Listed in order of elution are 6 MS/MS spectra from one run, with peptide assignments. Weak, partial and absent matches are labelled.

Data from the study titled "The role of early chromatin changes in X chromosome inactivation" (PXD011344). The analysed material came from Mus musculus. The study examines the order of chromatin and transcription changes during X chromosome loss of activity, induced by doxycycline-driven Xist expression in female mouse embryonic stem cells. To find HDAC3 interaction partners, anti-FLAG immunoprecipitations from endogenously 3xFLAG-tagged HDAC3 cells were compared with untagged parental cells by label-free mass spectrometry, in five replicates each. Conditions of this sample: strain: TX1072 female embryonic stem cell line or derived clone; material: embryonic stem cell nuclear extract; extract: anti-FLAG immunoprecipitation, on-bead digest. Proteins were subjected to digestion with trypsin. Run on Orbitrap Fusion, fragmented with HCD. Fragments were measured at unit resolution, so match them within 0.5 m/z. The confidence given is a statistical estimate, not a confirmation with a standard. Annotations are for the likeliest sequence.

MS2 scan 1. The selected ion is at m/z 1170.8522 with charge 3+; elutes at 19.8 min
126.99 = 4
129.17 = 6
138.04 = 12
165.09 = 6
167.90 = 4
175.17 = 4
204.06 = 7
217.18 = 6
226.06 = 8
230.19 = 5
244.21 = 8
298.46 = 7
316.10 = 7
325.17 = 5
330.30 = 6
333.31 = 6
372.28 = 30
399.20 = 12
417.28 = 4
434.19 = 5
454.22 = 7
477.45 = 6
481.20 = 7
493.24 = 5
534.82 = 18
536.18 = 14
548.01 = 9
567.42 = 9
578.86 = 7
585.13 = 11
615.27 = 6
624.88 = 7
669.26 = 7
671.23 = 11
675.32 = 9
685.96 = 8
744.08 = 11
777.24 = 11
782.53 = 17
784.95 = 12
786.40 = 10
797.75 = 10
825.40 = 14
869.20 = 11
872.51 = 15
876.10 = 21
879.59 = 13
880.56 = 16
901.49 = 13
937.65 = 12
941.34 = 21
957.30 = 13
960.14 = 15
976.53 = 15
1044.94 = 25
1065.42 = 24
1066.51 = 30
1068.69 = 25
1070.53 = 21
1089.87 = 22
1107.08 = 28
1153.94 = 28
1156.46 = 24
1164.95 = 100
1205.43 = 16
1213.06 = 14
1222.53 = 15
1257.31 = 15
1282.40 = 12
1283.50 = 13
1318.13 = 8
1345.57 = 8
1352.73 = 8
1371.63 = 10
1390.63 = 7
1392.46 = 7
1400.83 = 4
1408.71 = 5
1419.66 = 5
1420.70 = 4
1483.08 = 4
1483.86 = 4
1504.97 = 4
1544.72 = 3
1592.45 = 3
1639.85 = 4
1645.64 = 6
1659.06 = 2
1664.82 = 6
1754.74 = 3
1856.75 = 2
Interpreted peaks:
mz,ion
244.21,y2 +PK
372.28,y3 +K
872.51,y7
1068.69,y9 +PV
534.82,y9++
1283.50,y11 +QS
685.96,y12++ +S
1153.94,y20++
1222.53,y21++ +H
941.34,y24+++ +TFE
1483.08,y26++ +SG
316.10,b3 +EGE
417.28,b4 +T
937.65,b9
1066.51,b10 +E
1419.66,b13 +HES
1070.53,b19++
129.17,y1-H2O
1352.73,y12-H2O
399.20,b4-H2O
671.23,b7-H2O
1089.87,y19++ or b29+++
1164.95,prec-H2O+++
1420.70,b13 isotope
Best candidate: EGETQSGTFEHESQSDFQN(deam)SQSPVQEQDKPK selected as M+1 (unlikely, 35%); or EGETQSGTFEHESQSDFQNSQSPVQEQDKPK selected as M+2 (unlikely, 30%); or EGETQSGTFEHESQ(deam)SDFQNSQSPVQEQDKPK selected as M+1 (unlikely, 15%)
Either deamidation, or the instrument picked a heavier isotope.

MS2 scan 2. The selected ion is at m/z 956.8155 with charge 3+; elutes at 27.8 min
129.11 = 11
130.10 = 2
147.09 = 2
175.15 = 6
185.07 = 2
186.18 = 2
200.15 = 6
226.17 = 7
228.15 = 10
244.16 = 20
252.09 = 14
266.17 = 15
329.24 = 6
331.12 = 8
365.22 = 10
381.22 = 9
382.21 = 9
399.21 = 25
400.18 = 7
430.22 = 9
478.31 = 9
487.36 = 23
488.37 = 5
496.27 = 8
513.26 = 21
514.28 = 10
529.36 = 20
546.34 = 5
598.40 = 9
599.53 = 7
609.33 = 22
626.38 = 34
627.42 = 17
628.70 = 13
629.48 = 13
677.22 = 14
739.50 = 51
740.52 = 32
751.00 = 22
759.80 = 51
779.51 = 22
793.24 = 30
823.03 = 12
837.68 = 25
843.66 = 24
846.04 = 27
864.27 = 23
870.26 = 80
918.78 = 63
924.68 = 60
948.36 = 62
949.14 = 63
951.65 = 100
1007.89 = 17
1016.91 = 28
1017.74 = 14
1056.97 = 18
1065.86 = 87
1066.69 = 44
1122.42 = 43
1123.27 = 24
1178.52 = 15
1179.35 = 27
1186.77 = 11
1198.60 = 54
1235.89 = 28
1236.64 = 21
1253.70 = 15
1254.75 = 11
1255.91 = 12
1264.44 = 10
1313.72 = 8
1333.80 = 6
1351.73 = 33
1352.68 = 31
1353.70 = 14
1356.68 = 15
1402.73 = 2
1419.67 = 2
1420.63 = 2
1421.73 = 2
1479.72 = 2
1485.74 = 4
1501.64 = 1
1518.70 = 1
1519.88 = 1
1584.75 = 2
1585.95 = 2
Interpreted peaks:
mz,ion
147.09,y1 +K
244.16,y2 +P
331.12,y3 +S
529.36,y5 +PT
1351.73,y12
1479.72,y13 +K
1065.86,y19++
1122.42,y20++ +L
1178.52,y21++ +L
1235.89,y22++ +N
399.21,b3 +FNH
200.15,b3++
513.26,b4 +N
626.38,b5 +L
739.50,b6 +L
759.80,b13++
129.11,y1-H2O
226.17,y2-H2O
1236.64,y11-H2O
1253.70,y12-H3PO4
1333.80,y12-H2O
1186.77,y22-H3PO4++
381.22,b3-H2O
496.27,b4-NH3
609.33,b5-NH3
1264.44,b23-H3PO4++
598.40,a5
1016.91,y18++ or y19-H3PO4++
400.18,b3 isotope
627.42,b5 isotope
1352.68,y12 isotope
Best candidate: FNHNLLPSETVHKPELSSKT(ph)PTSPK (possible, 40%); or FNHNLLPSETVHKPELSS(ph)KTPTSPK (unlikely, 30%); or FNHNLLPSETVHKPELS(ph)SKTPTSPK (unlikely, 30%)
The doubt is over which residue is modified.
Protein: Tight junction protein 1 (Tjp1, P39447)
Location: 1545-1569
Taxon: Mus musculus

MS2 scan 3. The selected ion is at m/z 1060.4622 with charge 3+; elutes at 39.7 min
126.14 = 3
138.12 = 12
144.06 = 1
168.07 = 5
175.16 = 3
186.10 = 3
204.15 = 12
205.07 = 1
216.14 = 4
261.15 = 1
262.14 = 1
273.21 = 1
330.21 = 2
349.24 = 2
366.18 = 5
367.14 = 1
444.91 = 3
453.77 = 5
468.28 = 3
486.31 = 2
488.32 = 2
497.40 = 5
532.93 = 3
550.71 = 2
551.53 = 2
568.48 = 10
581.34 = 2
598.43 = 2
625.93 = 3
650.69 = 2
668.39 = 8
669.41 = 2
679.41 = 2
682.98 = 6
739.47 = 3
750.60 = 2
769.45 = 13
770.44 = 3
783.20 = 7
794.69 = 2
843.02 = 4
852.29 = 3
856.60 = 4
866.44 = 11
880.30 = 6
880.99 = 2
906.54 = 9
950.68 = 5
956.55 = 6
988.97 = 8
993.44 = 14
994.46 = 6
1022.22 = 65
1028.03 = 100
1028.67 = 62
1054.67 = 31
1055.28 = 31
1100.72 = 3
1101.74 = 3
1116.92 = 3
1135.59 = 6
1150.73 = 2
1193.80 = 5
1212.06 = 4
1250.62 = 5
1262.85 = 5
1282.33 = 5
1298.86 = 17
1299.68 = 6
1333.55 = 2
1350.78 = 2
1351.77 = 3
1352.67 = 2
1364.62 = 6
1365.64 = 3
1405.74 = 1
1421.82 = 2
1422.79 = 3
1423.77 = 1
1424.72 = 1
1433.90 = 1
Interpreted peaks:
mz,ion
175.16,y1 +R
349.24,y3 +SS
581.34,y5 +TM
668.39,y6 +S
769.45,y7 +T
906.54,y8 +H
453.77,y8++
993.44,y9 +S
497.40,y9++
532.93,y10++ +A
1135.59,y11 +A
568.48,y11++
1250.62,y12 +D
625.93,y12++
1364.62,y13 +N
682.98,y13++
739.47,y14++ +I
856.60,y16++ +FS
950.68,y18++ +ST
1193.80,y22++
1298.86,y24++ +PL
866.44,y24+++
216.14,b2 +SQ
273.21,b3 +G
330.21,b4 +G
1350.78,b26++
486.31,b6-H3PO4
1028.03,prec-H3PO4+++
1054.67,prec-H2O+++
669.41,y6 isotope
770.44,y7 isotope
994.46,y9 isotope
1365.64,y13 isotope
Best candidate: SQGGSS(ph)PLSRENSTFSINDAASHTSTMSSR (likely, 80%); or SQGGS(ph)SPLSRENSTFSINDAASHTSTMSSR (unlikely, 15%)
The doubt is over which residue is modified.
Protein: Signal-induced proliferation-associated 1-like protein 1 (Sipa1l1, Q8C0T5)
Location: 1379-1408
Taxon: Mus musculus

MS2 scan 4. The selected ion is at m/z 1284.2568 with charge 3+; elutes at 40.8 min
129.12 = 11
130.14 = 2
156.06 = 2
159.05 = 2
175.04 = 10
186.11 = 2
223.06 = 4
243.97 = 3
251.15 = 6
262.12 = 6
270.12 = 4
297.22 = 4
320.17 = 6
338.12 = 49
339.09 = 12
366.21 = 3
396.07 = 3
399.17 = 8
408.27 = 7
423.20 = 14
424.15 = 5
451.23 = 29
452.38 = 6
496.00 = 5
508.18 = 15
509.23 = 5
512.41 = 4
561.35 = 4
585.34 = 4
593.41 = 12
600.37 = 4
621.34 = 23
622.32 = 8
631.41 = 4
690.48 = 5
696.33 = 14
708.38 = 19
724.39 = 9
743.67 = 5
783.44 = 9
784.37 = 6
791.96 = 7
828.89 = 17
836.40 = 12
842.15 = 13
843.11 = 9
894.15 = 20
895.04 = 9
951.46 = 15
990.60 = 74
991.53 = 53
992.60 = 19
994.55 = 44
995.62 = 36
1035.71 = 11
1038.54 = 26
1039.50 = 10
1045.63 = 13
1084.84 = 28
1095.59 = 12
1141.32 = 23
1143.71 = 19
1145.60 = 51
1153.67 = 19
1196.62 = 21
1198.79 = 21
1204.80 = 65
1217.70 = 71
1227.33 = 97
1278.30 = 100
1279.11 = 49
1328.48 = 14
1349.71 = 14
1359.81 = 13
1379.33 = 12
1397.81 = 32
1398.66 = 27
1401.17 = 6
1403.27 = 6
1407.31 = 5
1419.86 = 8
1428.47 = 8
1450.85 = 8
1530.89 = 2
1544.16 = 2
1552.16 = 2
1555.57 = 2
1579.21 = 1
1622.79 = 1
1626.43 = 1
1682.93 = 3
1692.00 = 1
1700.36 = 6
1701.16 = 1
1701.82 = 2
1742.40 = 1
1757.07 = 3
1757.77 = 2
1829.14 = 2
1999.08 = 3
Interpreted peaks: none
Best candidate: no peptide assigned

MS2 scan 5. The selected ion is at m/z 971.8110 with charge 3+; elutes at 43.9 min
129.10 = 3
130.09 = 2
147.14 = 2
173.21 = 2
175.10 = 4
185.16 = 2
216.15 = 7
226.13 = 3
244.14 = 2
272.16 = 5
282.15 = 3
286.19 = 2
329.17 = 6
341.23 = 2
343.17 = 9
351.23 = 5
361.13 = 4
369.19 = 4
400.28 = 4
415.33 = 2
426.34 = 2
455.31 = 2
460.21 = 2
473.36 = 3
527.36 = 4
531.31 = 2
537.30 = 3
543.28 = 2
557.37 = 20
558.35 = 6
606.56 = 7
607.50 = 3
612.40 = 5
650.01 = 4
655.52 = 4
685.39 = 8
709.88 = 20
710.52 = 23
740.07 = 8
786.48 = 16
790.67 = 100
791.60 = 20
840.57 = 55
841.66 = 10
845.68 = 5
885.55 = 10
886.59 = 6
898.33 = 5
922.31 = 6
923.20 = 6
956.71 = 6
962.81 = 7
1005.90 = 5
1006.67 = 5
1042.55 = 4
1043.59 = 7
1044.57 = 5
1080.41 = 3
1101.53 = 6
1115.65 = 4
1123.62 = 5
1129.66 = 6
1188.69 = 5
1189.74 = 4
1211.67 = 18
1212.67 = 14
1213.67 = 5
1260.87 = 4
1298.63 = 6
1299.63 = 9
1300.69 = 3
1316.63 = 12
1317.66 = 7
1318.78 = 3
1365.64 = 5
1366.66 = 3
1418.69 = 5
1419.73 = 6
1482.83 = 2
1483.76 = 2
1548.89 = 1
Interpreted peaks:
mz,ion
175.10,y1 +R
272.16,y2 +P
460.21,y4 +TS
557.37,y5 +P
685.39,y6 +Q
343.17,y6++
786.48,y7 +T
885.55,y8 +V
1043.59,y10 +SA
1211.67,y12 +PA
1482.83,y15 +PSS
216.15,b2 +SQ
329.17,b3 +L
400.28,b4 +A
531.31,b5 +M
1188.69,b11
1316.63,b12 +Q
341.23,y3-H2O
1042.55,b10-H2O
1299.63,b12-NH3
558.35,y5 isotope
886.59,y8 isotope
1044.57,y10 isotope
1189.74,b11 isotope
1212.67,y12 isotope
1300.69,b12-NH3 isotope
1317.66,b12 isotope
1483.76,y15 isotope
Best candidate: SQLAMDQQTGQQP(ox)PSSPASAVTQPTSPR selected as M+2 (likely, 65%); or SQLAMDQQTGQQPP(ox)SSPASAVTQPTSPR selected as M+2 (unlikely, 15%); or SQLAM(ox)DQ(deam)QTGQQPPSSPASAVTQPTSPR selected as M+1 (unlikely, 10%)
Protein: Protein Shroom3 (Shroom3, Q9QXN0)
Location: 1368-1395
Taxon: Mus musculus

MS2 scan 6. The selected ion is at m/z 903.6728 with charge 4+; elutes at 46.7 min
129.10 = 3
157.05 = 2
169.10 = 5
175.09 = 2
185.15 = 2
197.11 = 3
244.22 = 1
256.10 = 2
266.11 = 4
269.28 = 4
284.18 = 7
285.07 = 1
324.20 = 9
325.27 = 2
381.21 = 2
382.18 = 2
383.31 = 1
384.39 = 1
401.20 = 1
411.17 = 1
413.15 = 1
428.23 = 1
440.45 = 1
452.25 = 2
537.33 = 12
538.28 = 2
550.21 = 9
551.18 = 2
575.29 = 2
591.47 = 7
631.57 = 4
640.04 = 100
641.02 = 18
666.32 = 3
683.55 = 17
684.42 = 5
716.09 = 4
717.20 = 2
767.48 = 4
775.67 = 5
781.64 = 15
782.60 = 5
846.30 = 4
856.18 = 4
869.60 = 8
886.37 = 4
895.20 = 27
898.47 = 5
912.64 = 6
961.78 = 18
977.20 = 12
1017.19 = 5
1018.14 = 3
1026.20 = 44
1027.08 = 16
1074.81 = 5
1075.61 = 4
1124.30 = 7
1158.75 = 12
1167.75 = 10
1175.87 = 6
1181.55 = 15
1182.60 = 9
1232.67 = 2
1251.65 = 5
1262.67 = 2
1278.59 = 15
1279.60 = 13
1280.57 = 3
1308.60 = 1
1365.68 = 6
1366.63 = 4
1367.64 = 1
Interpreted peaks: none
Best candidate: unassigned